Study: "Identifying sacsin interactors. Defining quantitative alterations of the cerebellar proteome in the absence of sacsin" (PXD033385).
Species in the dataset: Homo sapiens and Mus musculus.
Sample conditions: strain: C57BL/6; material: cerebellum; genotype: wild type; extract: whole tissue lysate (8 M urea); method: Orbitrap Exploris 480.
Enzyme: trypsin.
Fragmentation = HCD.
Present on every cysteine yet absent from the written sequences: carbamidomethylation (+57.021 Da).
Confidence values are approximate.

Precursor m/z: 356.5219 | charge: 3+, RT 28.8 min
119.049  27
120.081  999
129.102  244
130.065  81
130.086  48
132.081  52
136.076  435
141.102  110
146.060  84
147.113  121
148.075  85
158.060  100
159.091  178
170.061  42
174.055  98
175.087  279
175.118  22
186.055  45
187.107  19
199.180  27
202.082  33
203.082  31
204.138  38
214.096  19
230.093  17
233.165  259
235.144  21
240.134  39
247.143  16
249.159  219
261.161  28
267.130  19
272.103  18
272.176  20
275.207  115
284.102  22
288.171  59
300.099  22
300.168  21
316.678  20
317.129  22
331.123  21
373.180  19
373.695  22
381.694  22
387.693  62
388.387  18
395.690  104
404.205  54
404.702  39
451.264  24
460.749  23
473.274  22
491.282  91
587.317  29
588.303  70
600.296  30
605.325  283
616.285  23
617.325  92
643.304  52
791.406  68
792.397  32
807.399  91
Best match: FITEKMGNK - 80%; or none of these - 20%
Neutral mass: 1066.544 Da
Ions assigned:
120.081 → imm(F)
129.102 → y_1-H2O
130.086 → y_1-NH3
147.113 → y_1
233.165 → a_2
261.161 → b_2
300.168 → y_3-H2O
395.690 → b_7-NH3^2
404.205 → b_7^2
460.749 → y_8^2
807.399 → b_7